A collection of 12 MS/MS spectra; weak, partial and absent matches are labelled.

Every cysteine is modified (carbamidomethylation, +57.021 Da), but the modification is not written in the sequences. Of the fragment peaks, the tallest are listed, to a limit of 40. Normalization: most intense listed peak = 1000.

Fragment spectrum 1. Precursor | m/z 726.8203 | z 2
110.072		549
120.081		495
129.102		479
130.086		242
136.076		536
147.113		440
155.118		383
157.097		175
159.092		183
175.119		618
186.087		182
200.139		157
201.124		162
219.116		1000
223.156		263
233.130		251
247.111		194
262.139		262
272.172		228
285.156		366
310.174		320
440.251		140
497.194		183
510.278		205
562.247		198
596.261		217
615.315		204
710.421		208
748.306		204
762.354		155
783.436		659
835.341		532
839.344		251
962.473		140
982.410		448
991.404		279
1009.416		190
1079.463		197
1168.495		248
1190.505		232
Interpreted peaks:
147.113 → y1 +K
262.139 → y2 +D
562.247 → y5 +NAD
748.306 → y7 +GE
835.341 → y8 +S
982.410 → y9 +F
1168.495 → y10 +W
157.097 → b2 +VG
285.156 → b3 +Q
762.354 → b7
130.086 → y1-NH3
129.102 → a2
120.081 → F immonium
159.092 → W immonium
ID: VGQWFSGENADDK (99%)
Theoretical neutral mass: 1451.6317 Da; Bonds covered: 9 of 12; Residues the ladder does not order: V1-G2, N9-D11

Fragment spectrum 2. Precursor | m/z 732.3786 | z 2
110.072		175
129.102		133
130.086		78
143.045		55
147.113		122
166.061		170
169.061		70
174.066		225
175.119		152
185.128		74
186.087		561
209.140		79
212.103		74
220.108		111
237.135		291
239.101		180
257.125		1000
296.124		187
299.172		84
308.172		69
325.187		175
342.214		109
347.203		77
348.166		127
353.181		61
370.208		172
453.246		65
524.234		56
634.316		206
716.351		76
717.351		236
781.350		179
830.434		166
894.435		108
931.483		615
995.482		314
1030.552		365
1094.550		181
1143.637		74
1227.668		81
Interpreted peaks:
175.119 → y1 +R
347.203 → y3 +AT
634.316 → y6 +GTE
781.350 → y7 +M[Oxidation]
894.435 → y8 +I
995.482 → y9 +T
1094.550 → y10 +V
186.087 → b2 +AN
257.125 → b3 +A
370.208 → b4 +L
717.351 → y7-CH4SO
830.434 → y8-CH4SO
931.483 → y9-CH4SO
1030.552 → y10-CH4SO
1143.637 → y11-CH4SO
169.061 → b2-NH3
353.181 → b4-NH3
342.214 → a4
185.128 → internal AL
299.172 → internal NAL
ID: ANALVTIM[Oxidation]GTEATR (99%)
Theoretical neutral mass: 1462.7450 Da; Bonds covered: 9 of 13; Protein: Mannose-1-phosphate guanyltransferase alpha (LOC118277452, A0A2H1WMW3); Residues the ladder does not order: A1-N2, G9-E11, A12-T13

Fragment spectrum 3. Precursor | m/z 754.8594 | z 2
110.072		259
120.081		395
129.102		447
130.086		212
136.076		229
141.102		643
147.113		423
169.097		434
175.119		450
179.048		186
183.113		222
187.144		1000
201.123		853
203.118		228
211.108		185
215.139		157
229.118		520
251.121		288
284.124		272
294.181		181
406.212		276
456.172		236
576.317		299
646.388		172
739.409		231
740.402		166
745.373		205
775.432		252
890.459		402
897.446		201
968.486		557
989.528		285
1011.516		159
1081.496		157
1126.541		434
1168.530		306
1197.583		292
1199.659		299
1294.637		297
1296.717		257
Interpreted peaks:
147.113 → y1 +K
745.373 → y7
129.102 → y1-H2O
130.086 → y1-NH3
251.121 → a2
120.081 → F immonium
ID: FMEAVWPDVAESK (60%); alternatively NLCSSDGELCIIK (15%); alternatively none of these (25%)
The fragments do not clearly separate these candidates.

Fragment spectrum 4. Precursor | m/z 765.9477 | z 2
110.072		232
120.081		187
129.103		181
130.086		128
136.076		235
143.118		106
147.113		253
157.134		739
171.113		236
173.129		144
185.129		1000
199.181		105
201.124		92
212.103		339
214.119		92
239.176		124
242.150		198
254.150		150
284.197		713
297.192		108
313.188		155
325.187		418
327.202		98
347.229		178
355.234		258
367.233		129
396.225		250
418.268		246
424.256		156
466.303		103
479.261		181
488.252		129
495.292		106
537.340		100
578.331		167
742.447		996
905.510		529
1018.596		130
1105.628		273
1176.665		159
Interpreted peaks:
147.113 → y1 +K
347.229 → y3 +TV
418.268 → y4 +A
742.447 → y7 +PNI
905.510 → y8 +Y
1018.596 → y9 +L
1105.628 → y10 +S
1176.665 → y11 +A
185.129 → b2 +AI
284.197 → b3 +V
355.234 → b4 +A
129.103 → y1-H2O
130.086 → y1-NH3
495.292 → b6-H2O
157.134 → a2
143.118 → internal VA-CO
171.113 → internal VA
173.129 → internal SL-CO
201.124 → internal SL
212.103 → internal PN
242.150 → internal VAA
325.187 → internal PNI
396.225 → internal PNIA
488.252 → internal LYPN
136.076 → Y immonium
ID: AIVAASLYPNIATVK (99%)
Theoretical neutral mass: 1529.8817 Da; Bonds covered: 10 of 14; Residues the ladder does not order: A1-I2, P9-I11, T13-V14

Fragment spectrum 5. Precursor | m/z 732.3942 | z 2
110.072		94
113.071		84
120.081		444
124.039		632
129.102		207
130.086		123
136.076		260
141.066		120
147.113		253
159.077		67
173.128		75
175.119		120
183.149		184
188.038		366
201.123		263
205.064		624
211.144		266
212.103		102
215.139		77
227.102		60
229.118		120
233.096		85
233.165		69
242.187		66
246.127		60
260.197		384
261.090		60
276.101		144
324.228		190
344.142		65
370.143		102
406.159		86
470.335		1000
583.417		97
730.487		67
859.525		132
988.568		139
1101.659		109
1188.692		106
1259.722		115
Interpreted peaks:
147.113 → y1 +K
260.197 → y2 +L
470.335 → y4 +PI
583.417 → y5 +L
730.487 → y6 +F
859.525 → y7 +E
988.568 → y8 +E
1101.659 → y9 +L
1188.692 → y10 +S
1259.722 → y11 +A
205.064 → b2 +GM[Oxidation]
276.101 → b3 +A
129.102 → y1-H2O
130.086 → y1-NH3
242.187 → y2-H2O
141.066 → b2-CH4SO
212.103 → b3-CH4SO
159.077 → internal AS
173.128 → internal SL-CO
183.149 → internal LP-CO
201.123 → internal SL
211.144 → internal LP
324.228 → internal LPI
406.159 → internal EEF
120.081 → F immonium
ID: GM[Oxidation]ASLEEFLPILK (99%)
Theoretical neutral mass: 1462.7742 Da; Bonds covered: 10 of 12; Residues the ladder does not order: G1-M2, P10-I11

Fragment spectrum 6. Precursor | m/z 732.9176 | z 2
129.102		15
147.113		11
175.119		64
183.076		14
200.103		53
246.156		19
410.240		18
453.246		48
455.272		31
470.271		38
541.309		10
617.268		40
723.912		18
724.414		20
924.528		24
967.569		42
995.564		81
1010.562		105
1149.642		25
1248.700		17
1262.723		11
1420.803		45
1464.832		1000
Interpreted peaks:
175.119 → y1 +R
470.271 → y4 +PPT
541.309 → y5 +A
1010.562 → y10
200.103 → b2 +AQ
455.272 → b4 +VR
924.528 → b9
995.564 → b10 +A
453.246 → y4-NH3
1149.642 → y11-NH3
1248.700 → y12-NH3
183.076 → b2-NH3
967.569 → a10
723.912 → precursor-H2O^2
1464.832 → precursor
724.414 → precursor-H2O^2 M+1
ID: AQVRPTSLAAPPTR (90%)
Theoretical neutral mass: 1463.8209 Da; Bonds covered: 5 of 13; Protein: SFRICE_036626 (LOC118277932, A0A2H1WII2); Residues the ladder does not order: A1-Q2, V3-R4, P5-A9, P11-T13

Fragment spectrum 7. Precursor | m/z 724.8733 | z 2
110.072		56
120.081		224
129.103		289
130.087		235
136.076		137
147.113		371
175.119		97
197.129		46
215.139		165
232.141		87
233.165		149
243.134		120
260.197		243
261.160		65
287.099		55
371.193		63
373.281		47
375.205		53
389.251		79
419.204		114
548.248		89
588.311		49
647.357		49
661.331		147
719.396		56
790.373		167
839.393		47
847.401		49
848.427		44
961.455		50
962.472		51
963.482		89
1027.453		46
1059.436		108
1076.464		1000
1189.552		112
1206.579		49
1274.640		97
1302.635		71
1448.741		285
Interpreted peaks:
147.113 → y1 +K
260.197 → y2 +L
373.281 → y3 +I
419.204 → b3 +RFD
548.248 → b4 +E
661.331 → b5 +I
790.373 → b6 +E
847.401 → b7 +G
1076.464 → b9 +ND
1189.552 → b10 +I
1302.635 → b11 +L
129.103 → y1-H2O
130.087 → y1-NH3
1059.436 → b9-NH3
1274.640 → a11
1448.741 → precursor
215.139 → internal EI-CO
243.134 → internal EI
287.099 → internal GND
120.081 → F immonium
ID: RFDEIEGNDILK (99%)
Theoretical neutral mass: 1447.7307 Da; Bonds covered: 8 of 11; Residues the ladder does not order: R1-D3, N8-D9

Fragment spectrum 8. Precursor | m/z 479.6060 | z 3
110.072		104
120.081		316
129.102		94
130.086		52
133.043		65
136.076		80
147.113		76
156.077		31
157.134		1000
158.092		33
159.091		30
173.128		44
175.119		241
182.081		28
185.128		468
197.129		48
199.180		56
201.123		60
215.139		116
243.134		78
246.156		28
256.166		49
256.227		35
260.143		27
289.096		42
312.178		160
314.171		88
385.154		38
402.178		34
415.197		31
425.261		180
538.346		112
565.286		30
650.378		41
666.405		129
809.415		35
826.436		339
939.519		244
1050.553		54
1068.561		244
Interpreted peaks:
175.119 → y1 +R
312.178 → y2 +H
425.261 → y3 +I
538.346 → y4 +I
666.405 → y5 +Q
826.436 → y6 +C
939.519 → y7 +L
1068.561 → y8 +E
185.128 → b2 +AL
256.166 → b3 +A
158.092 → y1-NH3
809.415 → y6-NH3
1050.553 → y8-H2O
157.134 → a2
215.139 → internal IE-CO
243.134 → internal IE
289.096 → internal CQ
314.171 → internal AIE
402.178 → internal LCQ
110.072 → H immonium
133.043 → C(cam) immonium
ID: ALAIELCQIIHR (99%)
Theoretical neutral mass: 1435.7970 Da; Bonds covered: 10 of 11; Residues the ladder does not order: A1-L2

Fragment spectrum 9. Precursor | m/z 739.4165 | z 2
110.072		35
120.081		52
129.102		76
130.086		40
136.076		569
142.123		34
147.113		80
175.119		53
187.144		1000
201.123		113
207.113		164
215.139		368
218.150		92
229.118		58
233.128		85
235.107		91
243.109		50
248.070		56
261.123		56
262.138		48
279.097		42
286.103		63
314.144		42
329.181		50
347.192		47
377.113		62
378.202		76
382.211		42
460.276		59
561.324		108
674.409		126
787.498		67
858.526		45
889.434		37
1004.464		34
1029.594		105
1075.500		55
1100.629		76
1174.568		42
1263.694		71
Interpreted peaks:
147.113 → y1 +K
218.150 → y2 +A
347.192 → y3 +E
460.276 → y4 +L
561.324 → y5 +T
674.409 → y6 +L
787.498 → y7 +I
858.526 → y8 +A
1029.594 → y10 +GN
1100.629 → y11 +A
1263.694 → y12 +Y
215.139 → b2 +TI
378.202 → b3 +Y
129.102 → y1-H2O
130.086 → y1-NH3
201.123 → y2-NH3
329.181 → y3-H2O
187.144 → a2
207.113 → internal YA-CO
235.107 → internal YA
243.109 → internal AGN
314.144 → internal AGNA
136.076 → Y immonium
ID: TIYAGNAILTLEAK (99%)
Theoretical neutral mass: 1476.8188 Da; Bonds covered: 11 of 13; Residues the ladder does not order: T1-I2, G5-N6

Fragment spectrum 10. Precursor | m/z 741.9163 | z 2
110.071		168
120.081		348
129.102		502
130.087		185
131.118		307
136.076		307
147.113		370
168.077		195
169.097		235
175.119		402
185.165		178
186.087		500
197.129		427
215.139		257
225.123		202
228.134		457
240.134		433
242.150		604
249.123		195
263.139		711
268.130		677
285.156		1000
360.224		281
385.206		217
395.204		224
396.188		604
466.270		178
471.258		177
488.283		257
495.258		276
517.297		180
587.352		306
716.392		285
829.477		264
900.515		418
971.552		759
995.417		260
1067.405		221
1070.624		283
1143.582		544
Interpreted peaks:
147.113 → y1 +K
360.224 → y3 +NV
488.283 → y4 +Q
587.352 → y5 +V
716.392 → y6 +E
829.477 → y7 +L
900.515 → y8 +A
971.552 → y9 +A
1070.624 → y10 +V
186.087 → b2 +QG
285.156 → b3 +V
129.102 → y1-H2O
130.087 → y1-NH3
471.258 → y4-NH3
168.077 → b2-H2O
268.130 → b3-NH3
395.204 → b4-H2O
396.188 → b4-NH3
495.258 → b5-NH3
228.134 → internal VQ
242.150 → internal VAA
385.206 → internal AALE
ID: QGVQVAALEVQNVK (99%)
Theoretical neutral mass: 1481.8202 Da; Bonds covered: 11 of 13; Residues the ladder does not order: Q1-G2, N12-V13

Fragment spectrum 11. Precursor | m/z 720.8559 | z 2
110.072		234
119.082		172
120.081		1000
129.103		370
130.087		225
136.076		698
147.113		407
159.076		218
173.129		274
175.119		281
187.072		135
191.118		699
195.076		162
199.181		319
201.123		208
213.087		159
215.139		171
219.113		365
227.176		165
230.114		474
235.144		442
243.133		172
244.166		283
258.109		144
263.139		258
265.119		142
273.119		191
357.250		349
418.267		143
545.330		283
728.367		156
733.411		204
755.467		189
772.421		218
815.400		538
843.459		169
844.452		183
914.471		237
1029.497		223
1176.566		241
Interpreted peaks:
147.113 → y1 +K
418.267 → y4 +SLA
733.411 → y7 +SID
219.113 → b2 +AF
129.103 → y1-H2O
130.087 → y1-NH3
201.123 → y2-NH3
843.459 → y8-H2O
844.452 → y8-NH3
191.118 → a2
120.081 → F immonium
ID: AFETMQSIDSLAK (90%)
Theoretical neutral mass: 1439.6966 Da; Bonds covered: 4 of 12; Residues the ladder does not order: A1-F2, E3-Q6, S7-D9, S10-A12

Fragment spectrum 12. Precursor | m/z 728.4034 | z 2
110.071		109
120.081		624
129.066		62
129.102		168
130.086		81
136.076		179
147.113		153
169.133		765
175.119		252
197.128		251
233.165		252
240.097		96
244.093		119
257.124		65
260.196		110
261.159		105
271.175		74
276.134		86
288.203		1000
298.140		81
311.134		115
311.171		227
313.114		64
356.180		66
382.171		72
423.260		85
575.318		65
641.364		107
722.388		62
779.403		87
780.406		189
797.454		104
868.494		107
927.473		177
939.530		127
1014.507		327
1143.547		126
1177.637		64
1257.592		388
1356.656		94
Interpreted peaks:
147.113 → y1 +K
260.196 → y2 +L
423.260 → y3 +Y
641.364 → y5 +FA
797.454 → y7 +GV
868.494 → y8 +A
939.530 → y9 +A
261.159 → b2 +LF
129.102 → y1-H2O
130.086 → y1-NH3
233.165 → a2
120.081 → F immonium
136.076 → Y immonium
ID: LFQQAAGVFAYLK (99%)
Theoretical neutral mass: 1454.7922 Da; Bonds covered: 8 of 12; Residues the ladder does not order: L1-F2, G7-V8, F9-A10

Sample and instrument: Organisms in this study: Spodoptera frugiperda and Trichoplusia ni. The proteins were cleaved with trypsin. The software merged each recognised isotope cluster into one peak at charge 1.